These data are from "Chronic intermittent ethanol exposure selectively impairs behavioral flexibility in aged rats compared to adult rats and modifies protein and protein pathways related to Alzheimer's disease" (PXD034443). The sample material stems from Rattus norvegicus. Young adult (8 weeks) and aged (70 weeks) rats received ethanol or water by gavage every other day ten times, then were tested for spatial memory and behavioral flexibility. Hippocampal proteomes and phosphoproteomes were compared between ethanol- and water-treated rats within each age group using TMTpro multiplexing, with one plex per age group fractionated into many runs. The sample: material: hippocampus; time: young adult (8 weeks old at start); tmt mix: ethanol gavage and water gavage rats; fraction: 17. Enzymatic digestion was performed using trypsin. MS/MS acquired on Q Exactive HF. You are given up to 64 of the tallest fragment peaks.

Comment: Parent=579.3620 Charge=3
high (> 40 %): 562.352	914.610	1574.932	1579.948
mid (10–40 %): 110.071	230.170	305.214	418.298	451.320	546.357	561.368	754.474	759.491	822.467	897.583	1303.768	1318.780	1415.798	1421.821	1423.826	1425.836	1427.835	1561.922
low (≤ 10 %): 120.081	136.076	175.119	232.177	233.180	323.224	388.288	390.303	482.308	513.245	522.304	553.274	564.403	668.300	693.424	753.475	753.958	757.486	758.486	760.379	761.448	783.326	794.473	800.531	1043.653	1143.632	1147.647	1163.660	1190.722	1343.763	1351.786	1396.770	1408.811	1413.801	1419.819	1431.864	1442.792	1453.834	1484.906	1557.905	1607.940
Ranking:
#1 [+304.2071]-LQFEPPLRK[+304.2071] (prob. 95%)
Modified residues: a TMTpro tag on the N-terminus and a TMTpro tag on K9; Molecular formula: C69[13C]14H136N16[15N]4O19; Monoisotopic mass: 1735.0642 Da; Precursor error: -0.0 ppm; Share of listed intensity explained: 26%; Source protein: Mitogen-activated protein kinase kinase kinase kinase (Map4k5, A0A8I6AJ75); Protein positions: 342-350; Measured neutral mass: 1735.064 Da
Assigned peaks:
451.320: y(1)
914.610: y(5)
1043.653: y(6)
1190.722: y(7)
1318.780: y(8)
418.298: b(1)
546.357: b(2)
693.424: b(3)
822.467: b(4)
800.531: y(4)-NH3
897.583: y(5)-NH3
390.303: a(1)
794.473: a(4)
120.081: immonium F
305.214: tag ion